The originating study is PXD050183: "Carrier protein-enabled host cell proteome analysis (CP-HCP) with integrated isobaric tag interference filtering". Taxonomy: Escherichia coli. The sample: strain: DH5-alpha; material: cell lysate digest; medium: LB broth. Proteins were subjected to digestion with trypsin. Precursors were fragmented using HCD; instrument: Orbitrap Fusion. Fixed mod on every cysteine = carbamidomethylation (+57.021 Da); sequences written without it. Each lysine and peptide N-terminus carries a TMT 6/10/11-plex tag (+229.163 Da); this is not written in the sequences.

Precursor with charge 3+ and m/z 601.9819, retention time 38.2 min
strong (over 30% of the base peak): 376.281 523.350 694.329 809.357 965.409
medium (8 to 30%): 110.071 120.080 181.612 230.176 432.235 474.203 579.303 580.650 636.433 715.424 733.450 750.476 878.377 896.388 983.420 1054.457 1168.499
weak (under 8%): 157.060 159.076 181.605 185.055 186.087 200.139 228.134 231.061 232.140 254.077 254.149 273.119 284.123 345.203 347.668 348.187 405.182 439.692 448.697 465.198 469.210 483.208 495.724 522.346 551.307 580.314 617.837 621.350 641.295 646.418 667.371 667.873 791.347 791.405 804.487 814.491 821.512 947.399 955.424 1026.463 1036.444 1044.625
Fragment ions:
376.281  y1
523.350  y2
636.433  y3
750.476  y4
821.512  y5
345.203  b1
432.235  b2
579.303  b3
694.329  b4
809.357  b5
896.388  b6
983.420  b7
1054.457  b8
1168.499  b9
733.450  y4-NH3
804.487  y5-NH3
791.347  b5-H2O
878.377  b6-H2O
965.409  b7-H2O
1036.444  b8-H2O
551.307  a3
955.424  a7
1026.463  a8
159.076  internal SA
186.087  internal AN
200.139  internal NL-CO
228.134  internal NL
231.061  internal DD
273.119  internal SAN
120.080  immonium F
Match: DSFDDSSANLFK
Probability correct: 99%
PTMs: only the fixed ones | Theoretical neutral mass: 1802.9092 Da | Mass error: +8.1 ppm | Explained intensity: 72% | Backbone bonds with an ion: 11 of 11 | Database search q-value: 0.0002 | Source protein: PTS system mannitol-specific EIICBA component (mtlA, P00550) | Residues: 484-495 | Organism: Escherichia coli | Neutral mass: 1802.924 Da